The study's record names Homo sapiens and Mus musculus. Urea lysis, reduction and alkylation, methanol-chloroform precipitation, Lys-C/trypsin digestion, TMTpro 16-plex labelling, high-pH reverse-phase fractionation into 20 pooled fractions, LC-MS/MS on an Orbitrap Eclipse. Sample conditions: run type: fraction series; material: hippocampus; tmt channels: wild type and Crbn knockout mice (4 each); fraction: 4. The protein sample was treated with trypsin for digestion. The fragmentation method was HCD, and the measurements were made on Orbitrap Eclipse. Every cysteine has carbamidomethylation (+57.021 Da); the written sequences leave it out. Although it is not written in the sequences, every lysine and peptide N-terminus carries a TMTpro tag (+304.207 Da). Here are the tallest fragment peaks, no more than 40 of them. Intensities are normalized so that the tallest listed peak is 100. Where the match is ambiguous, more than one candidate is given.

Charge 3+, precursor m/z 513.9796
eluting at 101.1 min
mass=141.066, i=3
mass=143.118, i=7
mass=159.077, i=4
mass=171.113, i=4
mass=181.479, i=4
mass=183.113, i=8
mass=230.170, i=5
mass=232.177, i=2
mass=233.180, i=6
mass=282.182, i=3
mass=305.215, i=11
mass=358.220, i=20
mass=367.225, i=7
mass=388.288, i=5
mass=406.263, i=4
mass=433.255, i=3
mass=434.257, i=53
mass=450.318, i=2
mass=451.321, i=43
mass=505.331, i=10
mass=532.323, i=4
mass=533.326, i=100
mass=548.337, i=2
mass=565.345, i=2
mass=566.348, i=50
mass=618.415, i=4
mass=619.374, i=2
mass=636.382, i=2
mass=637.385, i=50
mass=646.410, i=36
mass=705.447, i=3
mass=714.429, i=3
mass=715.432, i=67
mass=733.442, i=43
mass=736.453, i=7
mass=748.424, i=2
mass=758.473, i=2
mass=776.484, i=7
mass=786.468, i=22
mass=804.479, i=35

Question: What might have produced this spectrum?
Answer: EVISAVADK (prob. 99%)

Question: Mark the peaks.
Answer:
m/z 533.326: b2
m/z 715.432: b4-H2O
m/z 434.257: b1
m/z 637.385: y3
m/z 566.348: y2
m/z 733.442: b4
m/z 451.321: y1
m/z 646.410: b3
m/z 804.479: b5
m/z 786.468: b5-H2O
m/z 305.215: intact tag
m/z 505.331: a2
m/z 736.453: y4
m/z 143.118: internal AV-CO
m/z 776.484: a5
m/z 159.077: internal SA
m/z 171.113: internal AV
m/z 406.263: a1
m/z 618.415: a3
m/z 141.066: internal SA-H2O
m/z 705.447: a4
m/z 619.374: y3-H2O
m/z 548.337: y2-H2O

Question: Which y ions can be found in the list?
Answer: y1, y2, y3 and y4.

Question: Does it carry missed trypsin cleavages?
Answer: None.